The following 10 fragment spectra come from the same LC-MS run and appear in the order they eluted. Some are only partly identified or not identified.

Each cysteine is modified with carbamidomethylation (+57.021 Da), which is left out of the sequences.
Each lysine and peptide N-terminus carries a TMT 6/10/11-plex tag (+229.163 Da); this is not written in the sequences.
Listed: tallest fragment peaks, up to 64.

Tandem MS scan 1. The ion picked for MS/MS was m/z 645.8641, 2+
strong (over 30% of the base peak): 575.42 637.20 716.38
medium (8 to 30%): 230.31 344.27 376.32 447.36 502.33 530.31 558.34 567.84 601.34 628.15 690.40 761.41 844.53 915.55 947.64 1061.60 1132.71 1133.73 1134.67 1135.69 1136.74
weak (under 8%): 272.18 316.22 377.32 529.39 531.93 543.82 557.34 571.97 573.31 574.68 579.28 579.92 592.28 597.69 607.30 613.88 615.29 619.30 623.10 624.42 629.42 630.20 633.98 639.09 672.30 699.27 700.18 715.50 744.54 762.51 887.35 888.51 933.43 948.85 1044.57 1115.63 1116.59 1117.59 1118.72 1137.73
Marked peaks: 376.32 is y1 +K | 447.36 is y2 +A | 575.42 is y3 +Q | 690.40 is y4 +D | 761.41 is y5 +A | 947.64 is y6 +W | 344.27 is b1 +N | 530.31 is b2 +W | 601.34 is b3 +A | 716.38 is b4 +D | 844.53 is b5 +Q | 915.55 is b6 +A | 557.34 is y3-H2O | 558.34 is y3-NH3 | 316.22 is a1 | 502.33 is a2 | 637.20 is prec-H2O++ | 377.32 is y1 isotope | 762.51 is y5 isotope
Potential peptides:
#1 NWADQAK 99%

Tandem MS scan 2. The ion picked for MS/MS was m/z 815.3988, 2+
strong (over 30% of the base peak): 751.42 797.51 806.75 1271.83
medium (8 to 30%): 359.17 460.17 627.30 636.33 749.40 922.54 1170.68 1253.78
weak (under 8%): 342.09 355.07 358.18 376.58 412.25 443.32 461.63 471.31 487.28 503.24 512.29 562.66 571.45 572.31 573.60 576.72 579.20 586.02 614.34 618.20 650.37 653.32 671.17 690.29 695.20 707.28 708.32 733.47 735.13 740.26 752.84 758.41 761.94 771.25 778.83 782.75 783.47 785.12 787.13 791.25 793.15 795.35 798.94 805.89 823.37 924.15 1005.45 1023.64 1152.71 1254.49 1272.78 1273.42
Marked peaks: 359.17 is y3 +PEN | 460.17 is y4 +T | 708.32 is y6 +TF | 823.37 is b6 | 922.54 is b7 +V | 1023.64 is b8 +T | 1170.68 is b9 +F | 1271.83 is b10 +T | 636.33 is b10++ | 749.40 is b12++ +PE | 690.29 is y6-H2O | 1005.45 is b8-H2O | 1253.78 is b10-H2O | 806.75 is prec-H2O++ | 1272.78 is b10 isotope
Potential peptides:
#1 ACPHGAVTFTPEN 99%

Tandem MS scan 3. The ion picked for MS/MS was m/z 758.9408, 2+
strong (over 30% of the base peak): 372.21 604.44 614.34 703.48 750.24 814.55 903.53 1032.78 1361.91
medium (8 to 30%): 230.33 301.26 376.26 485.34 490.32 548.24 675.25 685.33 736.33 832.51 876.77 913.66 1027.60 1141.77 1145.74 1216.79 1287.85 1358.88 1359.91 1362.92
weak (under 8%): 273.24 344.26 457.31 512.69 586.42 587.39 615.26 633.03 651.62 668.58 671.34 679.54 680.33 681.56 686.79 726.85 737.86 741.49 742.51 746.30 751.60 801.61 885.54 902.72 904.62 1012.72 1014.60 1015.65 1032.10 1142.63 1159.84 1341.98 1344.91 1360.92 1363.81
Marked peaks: 376.26 is y1 +K | 490.32 is y2 +N | 604.44 is y3 +N | 703.48 is y4 +V | 832.51 is y5 +E | 903.53 is y6 +A | 1032.78 is y7 +E | 1145.74 is y8 +L | 1216.79 is y9 +A | 301.26 is b1 +A | 372.21 is b2 +A | 485.34 is b3 +L | 614.34 is b4 +E | 814.55 is b6 +AE | 913.66 is b7 +V | 1027.60 is b8 +N | 1141.77 is b9 +N | 1014.60 is y7-H2O | 273.24 is a1 | 344.26 is a2 | 457.31 is a3 | 685.33 is b5 or y4-H2O | 750.24 is prec-H2O++ | 615.26 is b4 isotope | 904.62 is y6 isotope | 1142.63 is b9 isotope
Potential peptides:
#1 AALEAEVNNK 99%

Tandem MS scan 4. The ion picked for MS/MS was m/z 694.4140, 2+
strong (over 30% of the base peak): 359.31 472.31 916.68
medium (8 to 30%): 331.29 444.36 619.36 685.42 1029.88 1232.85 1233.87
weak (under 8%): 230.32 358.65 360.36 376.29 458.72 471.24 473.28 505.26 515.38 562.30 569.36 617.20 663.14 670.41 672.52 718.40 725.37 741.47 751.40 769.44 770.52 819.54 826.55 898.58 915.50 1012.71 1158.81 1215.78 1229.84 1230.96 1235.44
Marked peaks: 376.29 is y1 +K | 505.26 is y2 +Q(deam) | 562.30 is y3 +G | 619.36 is y4 +G | 718.40 is y5 +V | 819.54 is y6 +T | 916.68 is y7 +P | 458.72 is y7++ | 515.38 is y8++ +I | 359.31 is b1 +E | 472.31 is b2 +I | 569.36 is b3 +P | 670.41 is b4 +T | 769.44 is b5 +V | 826.55 is b6 +G | 898.58 is y7-H2O | 331.29 is a1 | 444.36 is a2 | 741.47 is a5 | 685.42 is prec-H2O++ | 360.36 is b1 isotope | 473.28 is b2 isotope | 770.52 is b5 isotope
Potential peptides:
#1 EIPTVGGQ(deam)K 99%

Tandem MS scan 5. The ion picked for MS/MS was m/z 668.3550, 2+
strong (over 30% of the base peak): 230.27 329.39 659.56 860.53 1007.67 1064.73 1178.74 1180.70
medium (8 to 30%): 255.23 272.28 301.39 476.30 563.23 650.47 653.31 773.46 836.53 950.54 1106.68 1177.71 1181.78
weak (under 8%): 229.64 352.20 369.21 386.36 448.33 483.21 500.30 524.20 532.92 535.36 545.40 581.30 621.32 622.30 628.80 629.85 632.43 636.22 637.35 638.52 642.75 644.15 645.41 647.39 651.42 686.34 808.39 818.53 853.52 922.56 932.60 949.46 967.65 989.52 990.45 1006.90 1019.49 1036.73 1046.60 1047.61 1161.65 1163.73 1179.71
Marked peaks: 272.28 is y2 +PR | 386.36 is y3 +N | 500.30 is y4 +N | 686.34 is y5 +W | 773.46 is y6 +S | 860.53 is y7 +S | 1007.67 is y8 +F | 329.39 is b1 +V | 476.30 is b2 +F | 650.47 is b4 +SS | 836.53 is b5 +W | 950.54 is b6 +N | 1064.73 is b7 +N | 1161.65 is b8 +P | 255.23 is y2-NH3 | 369.21 is y3-NH3 | 989.52 is y8-H2O | 545.40 is b3-H2O | 632.43 is b4-H2O | 818.53 is b5-H2O | 932.60 is b6-H2O | 1046.60 is b7-H2O | 1047.61 is b7-NH3 | 301.39 is a1 | 448.33 is a2 | 535.36 is a3 | 922.56 is a6 | 1036.73 is a7 | 659.56 is prec-H2O++ | 651.42 is b4 isotope
Potential peptides:
#1 VFSSWNNPR 99%

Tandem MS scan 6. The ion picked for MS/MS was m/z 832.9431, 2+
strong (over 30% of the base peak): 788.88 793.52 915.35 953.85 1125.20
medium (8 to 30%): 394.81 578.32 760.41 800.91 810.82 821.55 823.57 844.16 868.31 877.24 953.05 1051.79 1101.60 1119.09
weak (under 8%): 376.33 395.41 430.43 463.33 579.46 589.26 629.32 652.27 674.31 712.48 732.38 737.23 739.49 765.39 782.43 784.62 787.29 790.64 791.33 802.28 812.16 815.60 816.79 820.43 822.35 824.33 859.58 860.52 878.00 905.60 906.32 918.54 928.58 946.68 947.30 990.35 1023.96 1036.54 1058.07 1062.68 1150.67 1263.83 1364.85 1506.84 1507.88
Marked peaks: 737.23 is y6 | 905.60 is y8 +PA | 1036.54 is y9 +M | 1150.67 is y10 +N | 1364.85 is y12 +TL | 629.32 is b4 | 760.41 is b5 +M | 928.58 is b7 +PA | 791.33 is y7-NH3 | 732.38 is a5
Potential peptides:
#1 ATLNMPAWGYGVR 65%

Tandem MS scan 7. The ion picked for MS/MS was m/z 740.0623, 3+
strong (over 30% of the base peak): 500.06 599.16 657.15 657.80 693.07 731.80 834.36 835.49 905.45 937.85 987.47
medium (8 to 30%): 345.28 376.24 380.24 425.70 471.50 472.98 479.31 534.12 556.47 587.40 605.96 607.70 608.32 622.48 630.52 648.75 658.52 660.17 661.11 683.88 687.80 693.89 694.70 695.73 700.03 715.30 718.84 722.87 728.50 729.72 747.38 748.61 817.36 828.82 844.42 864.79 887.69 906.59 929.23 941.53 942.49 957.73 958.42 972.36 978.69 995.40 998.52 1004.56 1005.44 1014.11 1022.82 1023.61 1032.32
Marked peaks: 587.40 is y5 | 747.38 is y6 +C | 834.36 is y7 +S | 905.45 is y8 +A | 1004.56 is y9 +V | 941.53 is b7 | 657.80 is b11++ | 693.07 is b12++ +A | 1022.82 is b18++ | 817.36 is y7-NH3 | 599.16 is b10-H2O++ | 345.28 is y3 or b1 | 937.85 is y18++ or b16++ | 987.47 is b17++ or y9-NH3 | 835.49 is y7 isotope | 906.59 is y8 isotope | 1005.44 is y9 isotope
Potential peptides:
#1 N(deam)GVITLLGSEVASCNQVAR 90%

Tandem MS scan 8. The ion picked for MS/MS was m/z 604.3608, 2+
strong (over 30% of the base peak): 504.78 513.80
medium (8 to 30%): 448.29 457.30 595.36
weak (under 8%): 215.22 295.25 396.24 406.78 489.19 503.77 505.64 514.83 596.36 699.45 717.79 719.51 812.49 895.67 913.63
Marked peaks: 295.25 is y2 +LY | 396.24 is y3 +T | 719.51 is y6 +PLL | 489.19 is b3 +SAT | 699.45 is b5 +PL | 812.49 is b6 +L | 913.63 is b7 +T | 895.67 is b7-H2O | 595.36 is prec-H2O++
Potential peptides:
#1 SATPLLTLY 90%

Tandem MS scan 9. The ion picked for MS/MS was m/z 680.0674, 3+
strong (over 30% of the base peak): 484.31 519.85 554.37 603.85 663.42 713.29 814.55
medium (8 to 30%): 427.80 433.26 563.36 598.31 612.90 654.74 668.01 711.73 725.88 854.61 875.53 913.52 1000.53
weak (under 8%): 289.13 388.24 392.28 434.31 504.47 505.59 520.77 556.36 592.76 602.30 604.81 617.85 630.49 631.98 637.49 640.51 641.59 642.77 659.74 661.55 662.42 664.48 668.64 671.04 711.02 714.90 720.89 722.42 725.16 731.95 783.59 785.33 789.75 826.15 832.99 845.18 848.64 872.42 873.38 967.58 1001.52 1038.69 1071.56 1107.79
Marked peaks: 289.13 is y2 +NR | 388.24 is y3 +V | 598.31 is y5 +PI | 713.29 is y6 +D | 814.55 is y7 +T | 913.52 is y8 +V | 1000.53 is y9 +S | 1071.56 is y10 +A | 556.36 is b4 | 783.59 is b7 +VGA | 854.61 is b8 +A | 427.80 is b8++ | 967.58 is b9 +L | 484.31 is b9++ | 1038.69 is b10 +A | 519.85 is b10++ | 563.36 is b11++ +S | 612.90 is b12++ +V | 663.42 is b13++ +T | 720.89 is b14++ +D | 875.53 is b17++ +PIV | 637.49 is b5-H2O | 554.37 is b11-H2O++ | 603.85 is b12-H2O++ | 1001.52 is y9 isotope
Potential peptides:
#1 VGAVVGAALASVTDPIVNR 99%

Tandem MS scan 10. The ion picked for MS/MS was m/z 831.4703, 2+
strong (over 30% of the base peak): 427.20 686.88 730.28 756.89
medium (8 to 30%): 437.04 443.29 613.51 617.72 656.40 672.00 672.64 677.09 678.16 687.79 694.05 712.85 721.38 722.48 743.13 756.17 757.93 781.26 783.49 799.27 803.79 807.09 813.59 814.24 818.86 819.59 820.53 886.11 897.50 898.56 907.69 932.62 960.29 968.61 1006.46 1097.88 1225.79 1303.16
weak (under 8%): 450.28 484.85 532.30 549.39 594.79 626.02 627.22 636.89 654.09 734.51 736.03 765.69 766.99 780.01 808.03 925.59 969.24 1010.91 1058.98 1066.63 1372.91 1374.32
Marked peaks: 437.04 is y4 | 1006.46 is y9 | 656.40 is b4 | 897.50 is b6 +QI | 968.61 is b7 +A | 1225.79 is b9 +EQ | 1372.91 is b10 +F
Potential peptides:
#1 ELALQIAEQFSAL 85%

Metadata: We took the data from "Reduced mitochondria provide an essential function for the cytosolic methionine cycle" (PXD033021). Organism: Paratrimastix pyriformis. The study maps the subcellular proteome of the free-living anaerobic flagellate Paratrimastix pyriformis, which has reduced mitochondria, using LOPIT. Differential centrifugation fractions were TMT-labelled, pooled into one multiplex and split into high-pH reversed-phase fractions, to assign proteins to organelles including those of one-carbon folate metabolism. Digestion was done with trypsin. Fragmentation: CID; instrument: Orbitrap Fusion. MS2 resolution: low (0.5 m/z tolerance).